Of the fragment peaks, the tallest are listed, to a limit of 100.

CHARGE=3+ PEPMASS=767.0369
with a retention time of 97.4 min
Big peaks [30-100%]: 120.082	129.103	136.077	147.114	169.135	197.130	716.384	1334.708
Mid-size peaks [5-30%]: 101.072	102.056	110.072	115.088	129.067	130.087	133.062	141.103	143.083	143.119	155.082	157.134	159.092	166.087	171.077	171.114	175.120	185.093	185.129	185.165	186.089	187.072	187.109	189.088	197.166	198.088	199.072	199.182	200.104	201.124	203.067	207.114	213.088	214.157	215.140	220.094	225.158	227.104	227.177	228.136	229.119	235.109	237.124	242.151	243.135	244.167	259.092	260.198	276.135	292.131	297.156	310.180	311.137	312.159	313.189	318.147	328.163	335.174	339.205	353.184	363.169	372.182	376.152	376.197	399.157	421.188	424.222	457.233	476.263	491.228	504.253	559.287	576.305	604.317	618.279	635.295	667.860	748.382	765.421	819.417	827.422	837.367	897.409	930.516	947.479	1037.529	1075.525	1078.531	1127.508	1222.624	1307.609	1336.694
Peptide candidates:
- AVVEDGSQQYFQQALMQSNR: 0.99
Monoisotopic mass: 2298.0699 Da | Precursor error: +8.2 ppm | Share of listed intensity explained: 26% | Backbone bonds with an ion: 10 of 19 | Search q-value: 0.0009 | Source protein: Protein transport protein SSO2 (SSO2, Q59YF0) | Location: 169-188 | Taxon: Candida albicans | Neutral mass: 2298.089 Da | Order not fixed by the main ion series: A1-V2, V3-Y10, S18-N19
Interpreted peaks: {"101.072": "immonium Q", "102.056": "immonium E", "120.082": "immonium F", "136.077": "immonium Y", "143.119": "a2", "171.114": "b2", "175.120": "y1", "313.189": "internal QAL", "318.147": "y5++", "328.163": "internal QQA", "376.197": "y3", "504.253": "y4", "618.279": "y5-NH3", "635.295": "y5", "748.382": "y6", "819.417": "y7", "897.409": "b9-NH3", "947.479": "y8", "1075.525": "y9", "1222.624": "y10"}

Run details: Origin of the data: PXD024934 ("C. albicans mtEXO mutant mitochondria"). The sample analysed here came from Candida albicans. The sample: material: isolated mitochondria; extract: FASP trypsin digest. Proteolysis was carried out with trypsin. Setup: LTQ Orbitrap Elite, HCD.